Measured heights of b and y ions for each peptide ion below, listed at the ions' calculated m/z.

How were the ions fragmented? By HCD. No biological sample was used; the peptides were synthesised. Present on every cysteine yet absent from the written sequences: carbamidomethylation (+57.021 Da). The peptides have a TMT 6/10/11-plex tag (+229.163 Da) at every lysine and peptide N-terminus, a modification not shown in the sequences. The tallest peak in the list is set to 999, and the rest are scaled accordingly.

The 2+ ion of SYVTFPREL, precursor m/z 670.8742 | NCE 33
132.102 (Intensität 40) y1 | 261.145 (Intensität 40) y2 | 317.202 (Intensität 739) b1 | 417.246 (Intensität 20) y3 | 480.266 (Intensität 509) b2 |
514.298 (Intensität 370) y4 | 540.806 (Intensität 969) b7++ | 579.334 (Intensität 609) b3 | 605.327 (Intensität 519) b8++ | 661.367 (Intensität 180) y5 |
680.382 (Intensität 999) b4 | 762.414 (Intensität 350) y6 | 827.450 (Intensität 849) b5 | 861.483 (Intensität 240) y7 | 1024.546 (Intensität 280) y8

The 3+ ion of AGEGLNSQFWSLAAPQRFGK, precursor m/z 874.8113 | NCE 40
120.081 (Intensität 566) Imm-F | 301.207 (Intensität 463) b1 | 358.229 (Intensität 299) b2 | 368.737 (Intensität 41) y4++ | 376.276 (Intensität 917) y1 |
433.297 (Intensität 402) y2 | 481.293 (Intensität 278) y6++ | 487.271 (Intensität 700) b3 | 516.811 (Intensität 124) y7++ | 544.293 (Intensität 979) b4 |
552.330 (Intensität 124) y8++ | 580.366 (Intensität 505) y3 | 608.872 (Intensität 51) y9++ | 652.388 (Intensität 165) y10++ | 657.377 (Intensität 906) b5 |
736.467 (Intensität 93) y4 | 745.427 (Intensität 165) y11++ | 771.420 (Intensität 773) b6 | 818.962 (Intensität 134) y12++ | 858.452 (Intensität 515) b7 |
926.507 (Intensität 124) y14++ | 961.578 (Intensität 937) y6 | 983.528 (Intensität 165) y15++ | 986.510 (Intensität 999) b8 | 1032.615 (Intensität 484) y7 |
1068.581 (Intensität 124) y17++ | 1103.652 (Intensität 649) y8 | 1133.103 (Intensität 165) y18++ | 1133.579 (Intensität 876) b9 | 1216.736 (Intensität 350) y9 |
1303.768 (Intensität 752) y10 | 1319.658 (Intensität 82) b10 | 1406.690 (Intensität 103) b11 | 1489.848 (Intensität 350) y11 | 1519.774 (Intensität 82) b12 |
1590.811 (Intensität 124) b13 | 1636.916 (Intensität 216) y12

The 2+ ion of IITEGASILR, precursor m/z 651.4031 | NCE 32
175.119 (Intensität 929) y1 | 288.203 (Intensität 60) y2 | 343.254 (Intensität 809) b1 | 401.287 (Intensität 100) y3 | 456.338 (Intensität 370) b2 |
488.319 (Intensität 30) y4 | 557.386 (Intensität 130) b3 | 559.356 (Intensität 30) y5 | 616.378 (Intensität 460) y6 | 686.429 (Intensität 310) b4 |
743.450 (Intensität 120) b5 | 745.420 (Intensität 130) y7 | 814.487 (Intensität 200) b6 | 846.468 (Intensität 500) y8 | 901.519 (Intensität 500) b7 |
959.552 (Intensität 999) y9 | 1014.603 (Intensität 260) b8 | 1127.687 (Intensität 280) b9

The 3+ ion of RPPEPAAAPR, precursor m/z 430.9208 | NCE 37
175.119 (Intensität 380) y1 | 193.639 (Intensität 30) b1++ | 272.172 (Intensität 110) y2 | 290.692 (Intensität 50) b3++ | 291.672 (Intensität 150) y6++ |
343.209 (Intensität 50) y3 | 355.213 (Intensität 440) b4++ | 386.271 (Intensität 50) b1 | 403.740 (Intensität 100) b5++ | 414.246 (Intensität 230) y4 |
439.258 (Intensität 200) b6++ | 453.246 (Intensität 110) y9++ | 474.777 (Intensität 400) b7++ | 485.283 (Intensität 310) y5 | 510.295 (Intensität 260) b8++ |
558.822 (Intensität 50) b9++ | 582.336 (Intensität 999) y6 | 709.419 (Intensität 40) b4 | 711.378 (Intensität 30) y7 | 808.431 (Intensität 60) y8 |
905.484 (Intensität 150) y9

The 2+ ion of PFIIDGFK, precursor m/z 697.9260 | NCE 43
327.223 (Intensität 70) b1 | 376.276 (Intensität 509) y1 | 474.291 (Intensität 999) b2 | 523.344 (Intensität 120) y2 | 580.366 (Intensität 989) y3 |
587.375 (Intensität 549) b3 | 695.393 (Intensität 270) y4 | 700.460 (Intensität 150) b4 | 808.477 (Intensität 210) y5 | 815.486 (Intensität 350) b5 |
872.508 (Intensität 70) b6 | 921.561 (Intensität 80) y6 | 1019.576 (Intensität 30) b7 | 1068.629 (Intensität 40) y7

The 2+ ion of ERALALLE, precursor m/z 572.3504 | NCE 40
148.060 (Intensität 320) y1 | 261.145 (Intensität 360) y2 | 350.221 (Intensität 200) b4++ | 359.213 (Intensität 80) b1 | 374.229 (Intensität 10) y3 |
385.740 (Intensität 899) b5++ | 442.282 (Intensität 999) b6++ | 498.824 (Intensität 330) b7++ | 515.314 (Intensität 60) b2 | 558.350 (Intensität 30) y5 |
586.351 (Intensität 40) b3 | 699.435 (Intensität 130) b4 | 770.472 (Intensität 519) b5 | 785.488 (Intensität 50) y7 | 883.556 (Intensität 370) b6 |
996.640 (Intensität 30) b7

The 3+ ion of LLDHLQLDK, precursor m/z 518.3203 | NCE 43
343.254 (Intensität 100) b1 | 354.716 (Intensität 280) b4++ | 376.276 (Intensität 310) y1 | 411.258 (Intensität 30) b5++ | 456.338 (Intensität 80) b2 |
475.287 (Intensität 20) b6++ | 491.303 (Intensität 200) y2 | 571.365 (Intensität 999) b3 | 604.387 (Intensität 180) y3 | 708.424 (Intensität 170) b4 |
732.445 (Intensität 90) y4 | 821.508 (Intensität 20) b5 | 845.529 (Intensität 20) y5

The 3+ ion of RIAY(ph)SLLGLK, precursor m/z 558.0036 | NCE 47
193.639 (Intensität 390) b1++ | 245.184 (Intensität 10) y2++ | 250.181 (Intensität 80) b2++ | 285.700 (Intensität 619) b3++ | 376.276 (Intensität 999) y1 |
386.271 (Intensität 300) b1 | 407.215 (Intensität 679) b4++ | 430.294 (Intensität 10) y6++ | 450.731 (Intensität 589) b5++ | 489.360 (Intensität 250) y2 |
499.355 (Intensität 80) b2 | 507.273 (Intensität 120) b6++ | 546.381 (Intensität 989) y3 | 563.815 (Intensität 10) b7++ | 570.393 (Intensität 80) b3 |
592.326 (Intensität 20) b8++ | 659.465 (Intensität 210) y4 | 772.549 (Intensität 20) y5 | 813.422 (Intensität 50) b4 | 859.581 (Intensität 10) y6 |
900.454 (Intensität 80) b5 | 1013.538 (Intensität 40) b6 | 1126.622 (Intensität 10) b7 | 1183.644 (Intensität 20) b8